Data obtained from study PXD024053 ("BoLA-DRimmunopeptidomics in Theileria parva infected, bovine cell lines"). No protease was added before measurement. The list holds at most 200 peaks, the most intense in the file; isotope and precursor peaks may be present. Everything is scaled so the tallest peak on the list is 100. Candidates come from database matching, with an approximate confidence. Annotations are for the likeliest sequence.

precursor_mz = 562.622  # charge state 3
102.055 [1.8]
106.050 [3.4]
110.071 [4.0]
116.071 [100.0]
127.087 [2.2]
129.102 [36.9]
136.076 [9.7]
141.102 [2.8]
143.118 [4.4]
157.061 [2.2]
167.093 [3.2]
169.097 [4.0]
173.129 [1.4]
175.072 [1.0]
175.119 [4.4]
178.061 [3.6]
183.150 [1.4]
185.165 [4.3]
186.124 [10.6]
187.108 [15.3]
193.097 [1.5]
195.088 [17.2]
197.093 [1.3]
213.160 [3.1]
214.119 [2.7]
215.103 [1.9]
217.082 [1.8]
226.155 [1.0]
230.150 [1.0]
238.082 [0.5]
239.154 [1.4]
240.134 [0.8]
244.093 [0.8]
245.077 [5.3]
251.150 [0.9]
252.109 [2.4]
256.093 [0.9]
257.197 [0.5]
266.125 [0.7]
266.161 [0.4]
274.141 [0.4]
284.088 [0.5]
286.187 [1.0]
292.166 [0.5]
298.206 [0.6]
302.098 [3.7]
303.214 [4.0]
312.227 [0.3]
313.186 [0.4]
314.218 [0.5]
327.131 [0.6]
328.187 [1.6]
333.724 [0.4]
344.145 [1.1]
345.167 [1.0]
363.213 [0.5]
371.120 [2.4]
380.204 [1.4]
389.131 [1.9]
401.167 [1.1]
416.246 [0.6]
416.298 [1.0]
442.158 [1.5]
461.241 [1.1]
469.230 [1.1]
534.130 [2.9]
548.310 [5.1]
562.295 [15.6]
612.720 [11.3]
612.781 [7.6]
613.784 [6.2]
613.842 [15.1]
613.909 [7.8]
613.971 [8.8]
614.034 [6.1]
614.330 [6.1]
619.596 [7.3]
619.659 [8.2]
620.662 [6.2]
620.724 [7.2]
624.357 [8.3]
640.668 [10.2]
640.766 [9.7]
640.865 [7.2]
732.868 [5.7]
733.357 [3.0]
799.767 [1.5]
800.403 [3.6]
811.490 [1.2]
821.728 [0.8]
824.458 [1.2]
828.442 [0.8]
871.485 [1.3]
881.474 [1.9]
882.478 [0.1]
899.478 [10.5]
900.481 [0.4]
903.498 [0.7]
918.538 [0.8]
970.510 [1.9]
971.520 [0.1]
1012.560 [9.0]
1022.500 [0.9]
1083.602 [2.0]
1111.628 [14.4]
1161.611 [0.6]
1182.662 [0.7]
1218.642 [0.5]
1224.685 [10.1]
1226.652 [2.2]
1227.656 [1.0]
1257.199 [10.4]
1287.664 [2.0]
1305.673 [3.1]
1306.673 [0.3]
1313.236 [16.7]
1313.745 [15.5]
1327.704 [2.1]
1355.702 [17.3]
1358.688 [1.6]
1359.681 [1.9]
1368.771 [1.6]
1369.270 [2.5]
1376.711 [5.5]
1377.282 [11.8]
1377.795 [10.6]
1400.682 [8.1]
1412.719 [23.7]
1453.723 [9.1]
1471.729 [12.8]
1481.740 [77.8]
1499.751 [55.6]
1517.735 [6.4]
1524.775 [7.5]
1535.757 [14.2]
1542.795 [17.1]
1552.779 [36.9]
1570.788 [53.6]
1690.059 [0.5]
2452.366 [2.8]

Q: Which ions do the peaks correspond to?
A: 116.071: y1, 187.108: y2, 274.141: y3, 195.088: b2, 252.109: b3, 380.204: b4, 800.403: b7, 899.478: b8, 1012.560: b9, 1111.628: b10, 1226.652: b11, 1355.702: b12, 1412.719: b13, 1499.751: b14, 1570.788: b15, 169.097: y2-18, 1481.740: b14-18, 1552.779: b15-18, 167.093: a2, 871.485: a8, 1327.704: a12, 1542.795: a15, 185.165: internal-VL-28, 186.124: internal-GK, 213.160: internal-VL, 215.103: internal-VD, 217.082: internal-DE-28, 245.077: internal-DE, 284.088: internal-DEG-18, 292.166: internal-KY, 302.098: internal-DEG, 312.227: internal-VLV, 328.187: internal-LVD, 344.145: internal-VDE, 389.131: internal-DEGS, 401.167: internal-VDEG, 102.055: imm E, 110.071: imm H, 136.076: imm Y, 900.481: b8 M+1, 1227.656: b11 M+1

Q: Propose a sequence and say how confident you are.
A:
* GHGKYEKVLVDEGSAP [0.99]

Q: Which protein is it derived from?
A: Lymphocyte specific protein 1 (LSP1, A0AAA9S939), residues 519 to 534.

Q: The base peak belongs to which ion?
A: The m/z 116.071 peak is y1, meaning the last residue (P), charge 1+.

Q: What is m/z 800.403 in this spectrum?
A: What appears at m/z 800.403 is b7, namely the first 7 residues (GHGKYEK), charge 1+.

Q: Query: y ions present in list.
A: y1, y2 and y3.